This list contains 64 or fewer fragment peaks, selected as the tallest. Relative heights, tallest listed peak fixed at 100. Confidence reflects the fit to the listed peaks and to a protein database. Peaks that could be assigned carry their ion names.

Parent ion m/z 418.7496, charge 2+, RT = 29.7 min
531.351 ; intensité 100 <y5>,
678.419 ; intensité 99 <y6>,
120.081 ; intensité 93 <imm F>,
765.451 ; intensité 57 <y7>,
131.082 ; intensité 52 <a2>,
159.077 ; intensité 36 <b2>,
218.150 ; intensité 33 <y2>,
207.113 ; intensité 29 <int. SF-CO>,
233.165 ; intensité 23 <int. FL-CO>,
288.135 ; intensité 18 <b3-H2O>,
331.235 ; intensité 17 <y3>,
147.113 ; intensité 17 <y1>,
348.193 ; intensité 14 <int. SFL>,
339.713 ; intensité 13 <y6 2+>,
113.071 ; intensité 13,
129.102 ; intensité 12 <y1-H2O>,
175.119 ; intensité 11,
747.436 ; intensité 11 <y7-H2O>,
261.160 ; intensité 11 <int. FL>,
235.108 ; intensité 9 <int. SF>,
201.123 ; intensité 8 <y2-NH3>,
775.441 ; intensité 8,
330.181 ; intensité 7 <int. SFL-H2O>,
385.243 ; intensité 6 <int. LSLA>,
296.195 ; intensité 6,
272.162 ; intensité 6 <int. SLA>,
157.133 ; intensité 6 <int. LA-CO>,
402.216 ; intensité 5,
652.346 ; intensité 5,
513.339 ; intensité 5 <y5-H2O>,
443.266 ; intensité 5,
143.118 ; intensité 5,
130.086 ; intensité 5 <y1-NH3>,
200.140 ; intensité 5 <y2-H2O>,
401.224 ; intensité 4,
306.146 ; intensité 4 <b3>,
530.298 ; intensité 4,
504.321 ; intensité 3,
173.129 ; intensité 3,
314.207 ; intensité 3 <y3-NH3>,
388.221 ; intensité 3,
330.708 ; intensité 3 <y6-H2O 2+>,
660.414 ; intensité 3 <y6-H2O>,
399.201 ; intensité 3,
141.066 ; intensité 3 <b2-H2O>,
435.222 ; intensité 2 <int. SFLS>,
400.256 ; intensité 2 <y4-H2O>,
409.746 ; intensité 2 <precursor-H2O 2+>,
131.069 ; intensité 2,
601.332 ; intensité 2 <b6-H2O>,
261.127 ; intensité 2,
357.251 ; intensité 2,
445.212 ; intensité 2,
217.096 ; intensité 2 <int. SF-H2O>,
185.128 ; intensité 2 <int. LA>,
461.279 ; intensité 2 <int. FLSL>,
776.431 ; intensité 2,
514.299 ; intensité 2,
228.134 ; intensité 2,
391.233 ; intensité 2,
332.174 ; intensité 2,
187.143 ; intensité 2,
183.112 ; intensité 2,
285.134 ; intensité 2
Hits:
- ASFLSLAK [confident, 99%]
Molecular formula: C39H65N9O11; Calculated mass: 835.4804 Da; Share of listed intensity explained: 88%; Bond coverage: 6 of 7; Neutral mass: 835.485 Da; Peptide ends: one end was not made by the enzyme; Stretches of unproven order: L4-S5

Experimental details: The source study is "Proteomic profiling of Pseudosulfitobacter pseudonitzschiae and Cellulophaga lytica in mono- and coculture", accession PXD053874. The study's record names Cellulophaga lytica and Pseudosulfitobacter pseudonitzschiae. Digestion enzyme: trypsin. Spectra were recorded on Orbitrap Exploris 480 using HCD fragmentation.